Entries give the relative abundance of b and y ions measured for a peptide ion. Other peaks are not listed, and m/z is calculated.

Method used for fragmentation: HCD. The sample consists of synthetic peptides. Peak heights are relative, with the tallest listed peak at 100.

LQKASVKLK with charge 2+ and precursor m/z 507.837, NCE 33
147.113: 41 = y(1)
242.150: 46 = b(2)
260.197: 14 = y(2)
370.245: 5 = b(3)
387.266: 14 = y(7) 2+
388.292: 9 = y(3)
441.282: 10 = b(4)
451.295: 6 = y(8) 2+
574.392: 19 = y(5)
645.429: 62 = y(6)
773.524: 100 = y(7)
868.561: 6 = b(8)
901.583: 5 = y(8)

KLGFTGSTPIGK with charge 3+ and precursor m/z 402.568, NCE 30
147.113: 33 = y(1)
204.134: 74 = y(2)
207.639: 39 = y(4) 2+
242.186: 3 = b(2)
258.163: 2 = y(5) 2+
299.208: 8 = b(3)
317.218: 23 = y(3)
414.271: 100 = y(4)
446.276: 18 = b(4)
515.319: 9 = y(5)
547.324: 6 = b(5)
602.351: 8 = y(6)
604.345: 14 = b(6)
659.372: 14 = y(7)
691.377: 14 = b(7)
792.425: 3 = b(8)

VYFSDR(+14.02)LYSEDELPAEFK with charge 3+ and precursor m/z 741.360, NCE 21
263.139: 20 = b(2)
294.181: 5 = y(2)
296.160: 4 = y(5) 2+
410.207: 2 = b(3)
423.224: 1 = y(3)
448.237: 1 = b(7) 2+
529.769: 6 = b(8) 2+
573.285: 2 = b(9) 2+
582.775: 3 = y(10) 2+
591.314: 33 = y(5)
637.806: 2 = b(10) 2+
695.320: 8 = b(11) 2+
704.398: 8 = y(6)
759.841: 23 = b(12) 2+
816.383: 15 = b(13) 2+
833.440: 4 = y(7)
863.420: 2 = y(14) 2+
895.467: 4 = b(7)
900.428: 2 = b(15) 2+
906.936: 24 = y(15) 2+
948.467: 8 = y(8)
964.949: 3 = b(16) 2+
980.470: 100 = y(16) 2+
1058.531: 7 = b(8)
1062.002: 12 = y(17) 2+
1164.542: 7 = y(10)

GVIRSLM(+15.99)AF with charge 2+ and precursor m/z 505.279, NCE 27
157.097: 8 = b(2)
166.086: 68 = y(1)
237.123: 54 = y(2)
270.181: 2 = b(3)
313.703: 5 = b(6) 2+
384.159: 8 = y(3)
387.221: 36 = b(7) 2+
422.739: 10 = b(8) 2+
426.282: 10 = b(4)
427.234: 1 = y(7) 2+
513.314: 4 = b(5)
626.398: 30 = b(6)
740.376: 13 = y(6)
773.434: 100 = b(7)
844.471: 70 = b(8)
853.460: 28 = y(7)